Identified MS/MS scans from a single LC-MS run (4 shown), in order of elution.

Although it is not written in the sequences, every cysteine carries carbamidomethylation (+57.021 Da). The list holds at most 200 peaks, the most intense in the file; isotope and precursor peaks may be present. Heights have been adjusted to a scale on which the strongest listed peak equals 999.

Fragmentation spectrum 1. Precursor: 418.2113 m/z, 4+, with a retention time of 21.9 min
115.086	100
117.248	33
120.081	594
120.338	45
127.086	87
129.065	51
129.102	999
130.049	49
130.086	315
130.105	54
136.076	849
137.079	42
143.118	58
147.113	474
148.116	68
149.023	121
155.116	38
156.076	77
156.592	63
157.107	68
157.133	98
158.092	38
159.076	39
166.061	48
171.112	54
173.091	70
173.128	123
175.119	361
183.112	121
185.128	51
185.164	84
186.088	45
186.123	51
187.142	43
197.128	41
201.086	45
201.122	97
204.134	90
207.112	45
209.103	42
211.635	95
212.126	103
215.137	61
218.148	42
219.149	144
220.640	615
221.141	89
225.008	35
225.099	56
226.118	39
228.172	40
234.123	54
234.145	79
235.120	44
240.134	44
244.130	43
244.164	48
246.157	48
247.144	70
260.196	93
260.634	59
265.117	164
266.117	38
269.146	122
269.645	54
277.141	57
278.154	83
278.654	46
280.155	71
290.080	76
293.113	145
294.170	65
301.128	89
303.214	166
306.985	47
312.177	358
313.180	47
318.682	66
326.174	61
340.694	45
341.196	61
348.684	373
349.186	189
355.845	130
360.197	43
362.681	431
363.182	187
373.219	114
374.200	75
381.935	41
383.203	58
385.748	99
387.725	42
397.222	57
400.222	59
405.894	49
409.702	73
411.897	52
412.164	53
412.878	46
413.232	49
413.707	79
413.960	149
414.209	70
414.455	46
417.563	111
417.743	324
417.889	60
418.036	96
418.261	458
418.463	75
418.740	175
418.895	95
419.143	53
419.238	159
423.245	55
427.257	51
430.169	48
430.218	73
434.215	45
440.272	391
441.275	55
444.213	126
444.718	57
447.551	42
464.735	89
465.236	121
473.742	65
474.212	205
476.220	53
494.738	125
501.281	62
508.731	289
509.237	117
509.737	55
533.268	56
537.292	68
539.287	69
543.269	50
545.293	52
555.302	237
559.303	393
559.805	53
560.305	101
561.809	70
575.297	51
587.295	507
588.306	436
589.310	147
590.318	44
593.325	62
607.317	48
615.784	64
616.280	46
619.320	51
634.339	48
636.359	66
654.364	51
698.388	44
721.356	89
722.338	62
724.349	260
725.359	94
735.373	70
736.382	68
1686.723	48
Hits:
#1 MREGIHYEVDHRK (prob. 0.99)
Cleavages seen: 9 of 12; Stretches of unproven order: M1-G4
Peak identities: y1-H2O (129.10) | y1-NH3 (130.09) | y1-H2O iso1 (130.11) | imm. Y (136.08) | imm. Y iso1 (137.08) | internal GI-CO (143.12) | y1 (147.11) | y1 iso1 (148.12) | internal GI (171.11) | y3-NH3(2+) (212.13) | y3(2+) (220.64) | y3(2+) iso1 (221.14) | internal YE-CO (265.12) | y4-H2O(2+) (269.15) | y4-H2O(2+) iso1 (269.65) | y4(2+) (278.15) | y4(2+) iso1 (278.65) | internal YE (293.11) | internal HY (301.13) | y2 (303.21) | y5-H2O(2+) (318.68) | b6(2+) (362.68) | b6(2+) iso1 (363.18) | y6-H2O(2+) (383.20) | internal HYE-H2O (412.16) | parent-H2O(4+) (413.71) | parent-H2O(4+) iso1 (413.96) | parent-H2O(4+) iso2 (414.21) | y3-NH3 (423.25) | internal HYE (430.17) | y3 (440.27) | y3 iso1 (441.28) | b7(2+) (444.21) | b7(2+) iso1 (444.72) | y7-H2O(2+) (464.74) | y7(2+) (473.74) | b4 (474.21) | b8(2+) (508.73) | b8(2+) iso1 (509.24) | b8(2+) iso2 (509.74) | y8-H2O(2+) (533.27) | y4-H2O (537.29) | y4 (555.30) | a5 (559.30) | a5 iso1 (560.31) | b5 (587.30) | b10(2+) (615.78) | b10(2+) iso1 (616.28) | y5-H2O (636.36) | y5 (654.36) | b6 (724.35) | b6 iso1 (725.36)

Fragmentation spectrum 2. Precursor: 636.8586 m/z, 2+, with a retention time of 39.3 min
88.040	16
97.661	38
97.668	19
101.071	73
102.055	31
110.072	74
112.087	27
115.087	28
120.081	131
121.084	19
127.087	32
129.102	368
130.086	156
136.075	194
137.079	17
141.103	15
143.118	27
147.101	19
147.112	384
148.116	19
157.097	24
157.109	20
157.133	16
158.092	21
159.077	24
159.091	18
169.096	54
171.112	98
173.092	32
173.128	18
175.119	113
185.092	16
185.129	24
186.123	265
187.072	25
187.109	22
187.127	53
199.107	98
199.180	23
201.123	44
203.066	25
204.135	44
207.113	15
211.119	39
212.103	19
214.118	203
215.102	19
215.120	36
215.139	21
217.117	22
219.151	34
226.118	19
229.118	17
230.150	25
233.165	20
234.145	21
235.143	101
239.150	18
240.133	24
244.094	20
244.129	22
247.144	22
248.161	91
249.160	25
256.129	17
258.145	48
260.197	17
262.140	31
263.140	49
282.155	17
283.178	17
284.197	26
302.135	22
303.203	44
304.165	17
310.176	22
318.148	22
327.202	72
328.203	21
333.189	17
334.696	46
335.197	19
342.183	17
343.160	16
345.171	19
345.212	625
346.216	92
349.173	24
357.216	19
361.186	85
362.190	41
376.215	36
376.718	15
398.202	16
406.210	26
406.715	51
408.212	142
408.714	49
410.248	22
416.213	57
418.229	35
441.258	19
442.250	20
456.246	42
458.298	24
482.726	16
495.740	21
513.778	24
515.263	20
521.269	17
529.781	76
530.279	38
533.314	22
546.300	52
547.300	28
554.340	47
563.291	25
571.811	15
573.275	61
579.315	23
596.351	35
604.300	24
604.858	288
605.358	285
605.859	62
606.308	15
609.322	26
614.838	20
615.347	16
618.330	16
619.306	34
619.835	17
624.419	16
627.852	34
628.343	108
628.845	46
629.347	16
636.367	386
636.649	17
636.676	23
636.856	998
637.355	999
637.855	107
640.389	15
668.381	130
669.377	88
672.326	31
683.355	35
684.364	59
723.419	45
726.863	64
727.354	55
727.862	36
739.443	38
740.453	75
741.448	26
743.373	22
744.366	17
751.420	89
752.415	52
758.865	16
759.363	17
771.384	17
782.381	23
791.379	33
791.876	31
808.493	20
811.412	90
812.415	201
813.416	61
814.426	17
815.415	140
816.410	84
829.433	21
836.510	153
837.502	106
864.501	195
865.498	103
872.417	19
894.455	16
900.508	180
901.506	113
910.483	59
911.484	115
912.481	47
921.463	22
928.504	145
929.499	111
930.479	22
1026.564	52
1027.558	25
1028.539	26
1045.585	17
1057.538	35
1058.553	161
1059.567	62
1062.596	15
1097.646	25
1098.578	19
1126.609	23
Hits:
#1 ARAAALNM[Oxidation]IPTK (prob. 0.99)
Cleavages seen: 8 of 11; Stretches of unproven order: A1-R2
Peak identities: imm. R-NH3 (112.09) | y1-H2O (129.10) | y1-NH3 (130.09) | y1 (147.11) | y1 iso1 (148.12) | b2-NH3 (211.12) | internal AAA (214.12) | internal AAA iso1 (215.12) | y2-H2O (230.15) | y2 (248.16) | b3-NH3 (282.16) | y3-H2O (327.20) | y3-H2O iso1 (328.20) | b7(2+) (334.70) | b7(2+) iso1 (335.20) | y3 (345.21) | y3 iso1 (346.22) | b8(2+) (408.21) | b8(2+) iso1 (408.71) | b5 (441.26) | b9-NH3(2+) (456.25) | y4 (458.30) | b6 (554.34) | parent-CH4SO(2+) (604.86) | parent-CH4SO(2+) iso1 (605.36) | parent-CH4SO(2+) iso2 (605.86) | parent-H2O(2+) (627.85) | parent-NH3(2+) (628.34) | parent-NH3(2+) iso1 (628.85) | parent-NH3(2+) iso2 (629.35) | parent(2+) (636.86) | parent(2+) iso1 (637.36) | parent(2+) iso2 (637.86) | a7 (640.39) | b7 (668.38) | b8-CH4SO (751.42) | b8 (815.42) | b9-CH4SO (864.50) | b9-CH4SO iso1 (865.50) | a9 (900.51) | a9 iso1 (901.51) | b9-H2O (910.48) | b9-NH3 (911.48) | b9-NH3 iso1 (912.48) | b9 (928.50) | b9 iso1 (929.50) | y10-NH3 (1028.54) | y10 (1045.59) | b11-CH4SO (1062.60) | b11 (1126.61)

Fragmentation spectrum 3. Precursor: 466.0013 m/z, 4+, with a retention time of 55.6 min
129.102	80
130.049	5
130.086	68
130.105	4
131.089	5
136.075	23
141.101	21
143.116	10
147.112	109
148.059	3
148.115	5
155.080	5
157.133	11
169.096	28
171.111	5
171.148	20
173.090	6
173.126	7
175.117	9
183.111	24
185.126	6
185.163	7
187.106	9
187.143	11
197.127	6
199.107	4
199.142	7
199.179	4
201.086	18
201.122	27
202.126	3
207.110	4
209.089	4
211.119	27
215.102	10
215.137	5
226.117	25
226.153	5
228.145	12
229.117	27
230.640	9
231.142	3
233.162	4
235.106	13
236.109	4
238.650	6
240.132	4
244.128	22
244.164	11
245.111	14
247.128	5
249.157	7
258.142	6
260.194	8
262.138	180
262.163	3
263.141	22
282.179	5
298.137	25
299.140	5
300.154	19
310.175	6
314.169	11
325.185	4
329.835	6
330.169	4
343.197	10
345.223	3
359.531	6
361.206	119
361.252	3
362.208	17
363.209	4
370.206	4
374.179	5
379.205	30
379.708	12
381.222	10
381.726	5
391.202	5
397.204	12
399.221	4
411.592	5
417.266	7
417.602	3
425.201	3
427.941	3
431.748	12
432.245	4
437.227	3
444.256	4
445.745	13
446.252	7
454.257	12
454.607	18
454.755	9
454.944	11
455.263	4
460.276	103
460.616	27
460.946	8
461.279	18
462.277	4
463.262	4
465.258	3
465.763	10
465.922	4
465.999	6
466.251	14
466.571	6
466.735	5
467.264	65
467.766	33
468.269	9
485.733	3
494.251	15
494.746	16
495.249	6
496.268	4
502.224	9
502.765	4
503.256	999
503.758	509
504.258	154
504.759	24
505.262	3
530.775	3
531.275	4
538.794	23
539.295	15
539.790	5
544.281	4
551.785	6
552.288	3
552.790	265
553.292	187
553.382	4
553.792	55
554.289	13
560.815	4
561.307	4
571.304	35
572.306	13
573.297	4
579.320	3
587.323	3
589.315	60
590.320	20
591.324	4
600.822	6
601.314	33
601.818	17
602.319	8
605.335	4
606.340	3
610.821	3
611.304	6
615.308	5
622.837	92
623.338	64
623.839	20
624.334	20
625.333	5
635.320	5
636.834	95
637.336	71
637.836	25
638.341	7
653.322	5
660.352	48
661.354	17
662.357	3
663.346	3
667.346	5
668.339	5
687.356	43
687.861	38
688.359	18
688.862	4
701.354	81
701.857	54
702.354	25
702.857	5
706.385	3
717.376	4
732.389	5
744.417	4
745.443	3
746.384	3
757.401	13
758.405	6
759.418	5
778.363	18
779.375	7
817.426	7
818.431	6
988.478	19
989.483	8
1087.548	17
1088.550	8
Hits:
#1 ARYLTREDVPAEVVDK (prob. 0.99)
Cleavages seen: 13 of 15; Stretches of unproven order: A1-R2, L4-T5
Peak identities: y1-H2O (129.10) | y1-NH3 (130.09) | y1-H2O iso1 (130.11) | y1-NH3 iso1 (131.09) | imm. Y (136.08) | internal PA-CO (141.10) | y1 (147.11) | y1 iso1 (148.12) | internal PA (169.10) | internal VV-CO (171.15) | internal AE-CO (173.09) | internal DV-CO (187.11) | internal LT-CO (187.14) | internal VP (197.13) | internal VV (199.14) | internal AE (201.09) | internal EV-CO (201.12) | internal EV-CO iso1 (202.13) | b2-NH3 (211.12) | internal DV (215.10) | internal LT (215.14) | b2 (228.15) | internal EV (229.12) | y4(2+) (230.64) | y4(2+) iso1 (231.14) | y2-H2O (244.13) | y2-NH3 (245.11) | y2 (262.14) | y2 iso1 (263.14) | internal PAE (298.14) | internal PAE iso1 (299.14) | internal AEV (300.15) | internal VVD (314.17) | y3-H2O (343.20) | y3 (361.21) | y3 iso1 (362.21) | y3 iso2 (363.21) | b3-NH3 (374.18) | y7(2+) (379.21) | y7(2+) iso1 (379.71) | b6(2+) (381.22) | b6(2+) iso1 (381.73) | b3 (391.20) | internal VPAE (397.20) | internal AEVV (399.22) | b7-NH3(2+) (437.23) | b7(2+) (445.75) | y4 (460.28) | y4 iso1 (461.28) | parent(4+) (466.00) | b8-H2O(2+) (494.25) | b8-NH3(2+) (494.75) | b8-NH3(2+) iso1 (495.25) | internal TRED (502.22) | b8(2+) (503.26) | b8(2+) iso1 (503.76) | b8(2+) iso2 (504.26) | b8(2+) iso3 (504.76) | b9-NH3(2+) (544.28) | b9(2+) (552.79) | b9(2+) iso1 (553.29) | b9(2+) iso2 (553.79) | b9(2+) iso3 (554.29) | y5-H2O (571.30) | y5-H2O iso1 (572.31) | b5-H2O (587.32) | y5 (589.32) | y5 iso1 (590.32) | y5 iso2 (591.32) | b10(2+) (601.31) | b10(2+) iso1 (601.82) | b10(2+) iso2 (602.32) | b5 (605.34) | internal PAEVVD (611.30) | b11(2+) (636.83) | b11(2+) iso1 (637.34) | b11(2+) iso2 (637.84) | b11(2+) iso3 (638.34) | y6 (660.35) | y6 iso1 (661.35) | y6 iso2 (662.36) | b12(2+) (701.35) | b12(2+) iso1 (701.86) | b12(2+) iso2 (702.35) | b12(2+) iso3 (702.86) | b6-NH3 (744.42) | y7 (757.40) | y7 iso1 (758.41) | y14(2+) (817.43) | b8-NH3 (988.48) | b8-NH3 iso1 (989.48) | b9-NH3 (1087.55) | b9-NH3 iso1 (1088.55)

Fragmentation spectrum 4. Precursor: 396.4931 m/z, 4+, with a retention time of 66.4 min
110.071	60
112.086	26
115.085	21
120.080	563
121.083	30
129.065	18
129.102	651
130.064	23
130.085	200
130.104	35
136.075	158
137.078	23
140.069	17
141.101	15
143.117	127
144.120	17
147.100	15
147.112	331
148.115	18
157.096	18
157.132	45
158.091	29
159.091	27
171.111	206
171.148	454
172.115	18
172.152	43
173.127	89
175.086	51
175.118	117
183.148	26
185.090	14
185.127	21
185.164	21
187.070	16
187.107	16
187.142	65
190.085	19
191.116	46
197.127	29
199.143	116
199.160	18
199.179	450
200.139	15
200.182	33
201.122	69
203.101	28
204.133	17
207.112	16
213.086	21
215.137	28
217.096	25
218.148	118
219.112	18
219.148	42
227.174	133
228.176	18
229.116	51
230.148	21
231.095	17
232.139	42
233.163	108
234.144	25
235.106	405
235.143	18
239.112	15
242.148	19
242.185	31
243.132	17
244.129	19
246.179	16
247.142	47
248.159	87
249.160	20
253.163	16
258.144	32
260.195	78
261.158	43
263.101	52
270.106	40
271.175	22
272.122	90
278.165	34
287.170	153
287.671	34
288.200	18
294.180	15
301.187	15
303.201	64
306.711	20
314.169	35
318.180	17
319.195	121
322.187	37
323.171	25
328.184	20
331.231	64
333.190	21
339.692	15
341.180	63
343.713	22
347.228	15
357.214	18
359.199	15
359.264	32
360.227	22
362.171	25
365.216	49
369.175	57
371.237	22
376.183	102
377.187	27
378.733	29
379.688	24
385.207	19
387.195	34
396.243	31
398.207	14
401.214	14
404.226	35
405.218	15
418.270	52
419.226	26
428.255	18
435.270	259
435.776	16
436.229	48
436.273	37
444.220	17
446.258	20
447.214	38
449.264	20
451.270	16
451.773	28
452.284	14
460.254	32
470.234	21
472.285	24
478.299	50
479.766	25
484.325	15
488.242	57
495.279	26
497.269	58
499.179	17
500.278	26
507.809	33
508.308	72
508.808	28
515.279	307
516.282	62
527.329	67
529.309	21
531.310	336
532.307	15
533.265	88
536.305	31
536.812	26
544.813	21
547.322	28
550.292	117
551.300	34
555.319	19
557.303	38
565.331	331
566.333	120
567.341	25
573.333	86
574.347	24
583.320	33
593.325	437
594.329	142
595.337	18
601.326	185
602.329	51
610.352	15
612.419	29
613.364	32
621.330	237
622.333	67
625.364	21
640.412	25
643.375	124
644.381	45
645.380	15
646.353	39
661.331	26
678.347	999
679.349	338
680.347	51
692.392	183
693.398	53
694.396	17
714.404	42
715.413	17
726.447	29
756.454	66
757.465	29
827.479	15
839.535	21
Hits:
#1 TERTLILIKPDGVK (prob. 0.99)
Cleavages seen: 11 of 13; Stretches of unproven order: T1-E2, P10-D11
Peak identities: imm. R-NH3 (112.09) | y1-H2O (129.10) | y1-NH3 (130.09) | y1-H2O iso1 (130.10) | y1 (147.11) | y1 iso1 (148.12) | a2 (203.10) | b2-H2O (213.09) | b2 (231.10) | y2 (246.18) | y5(2+) (258.14) | y3 (303.20) | y6(2+) (322.19) | a3 (359.20) | y7(2+) (378.73) | b3 (387.20) | y8(2+) (435.27) | y8(2+) iso1 (435.78) | b4-H2O (470.23) | b4 (488.24) | y5-H2O (497.27) | y5 (515.28) | y5 iso1 (516.28) | a5 (573.33) | b5-H2O (583.32) | b5 (601.33) | b5 iso1 (602.33) | y6-H2O (625.36) | y6 (643.38) | y6 iso1 (644.38) | y6 iso2 (645.38) | b6 (714.40) | b6 iso1 (715.41) | y7 (756.45) | b7 (827.48)
Apparently also in the isolation window: TIRVGINGFGR (3+, m/z 397.23): y1 (175.12) | b2 (215.14) | y2 (232.14) | b3 (371.24) | y4 (436.23) | b5 (527.33) | b6 (640.41)

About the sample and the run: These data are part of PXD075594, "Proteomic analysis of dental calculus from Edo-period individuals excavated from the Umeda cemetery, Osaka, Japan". The digest was prepared with trypsin. Fragmentation was carried out by HCD, with Q Exactive Plus as the instrument.